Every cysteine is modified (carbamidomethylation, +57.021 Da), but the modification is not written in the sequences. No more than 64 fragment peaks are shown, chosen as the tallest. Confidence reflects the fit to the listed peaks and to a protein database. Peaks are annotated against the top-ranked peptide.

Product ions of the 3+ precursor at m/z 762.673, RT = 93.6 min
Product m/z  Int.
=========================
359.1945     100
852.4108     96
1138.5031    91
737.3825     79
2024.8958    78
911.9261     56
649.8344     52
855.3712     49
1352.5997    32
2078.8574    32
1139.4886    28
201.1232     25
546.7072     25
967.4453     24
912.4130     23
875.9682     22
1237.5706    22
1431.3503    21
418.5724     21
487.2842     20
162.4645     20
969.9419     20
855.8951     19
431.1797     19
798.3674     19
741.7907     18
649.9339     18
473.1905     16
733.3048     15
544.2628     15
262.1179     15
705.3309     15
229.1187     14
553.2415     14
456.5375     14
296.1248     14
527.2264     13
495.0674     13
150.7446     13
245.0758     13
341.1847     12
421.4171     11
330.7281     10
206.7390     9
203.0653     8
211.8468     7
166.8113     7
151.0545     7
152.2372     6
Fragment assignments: [(359.1945, "y3"), (487.2842, "y4"), (737.3825, "y6"), (852.4108, "y7"), (967.4453, "y8"), (1138.5031, "y10"), (1237.5706, "y11"), (1352.5997, "y12"), (855.3712, "y15 2+"), (911.9261, "y16 2+"), (262.1179, "b3"), (2024.8958, "b19"), (341.1847, "y3-H2O"), (201.1232, "int(DL-CO)"), (203.0653, "int(SD)"), (229.1187, "int(DL)"), (245.0758, "int(ED)"), (431.1797, "int(SDLD)"), (473.1905, "int(DLED)")]
Candidate: GGFSDLDLEDVGNDN[Deamidated]SYKPDK
Confidence in the match: 0.99
Modified residues: deamidation on N15; Molecular formula: C97H144N24O40; Calculated monoisotopic mass: 2284.9972 Da; Bond coverage: 12 of 20; Source protein: CD99 antigen-like protein 2 (LOC113052078, A0A6P6KIV8); Position in protein: 158-178; Neutral mass: 2284.997 Da

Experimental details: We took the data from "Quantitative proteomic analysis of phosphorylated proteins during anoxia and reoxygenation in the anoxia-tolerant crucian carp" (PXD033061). The sample was taken from Carassius carassius. Conditions of this sample: material: brain; extract: phosphopeptides (TiO2 enrichment). The enzyme used for digestion was trypsin. Source instrument: Q Exactive.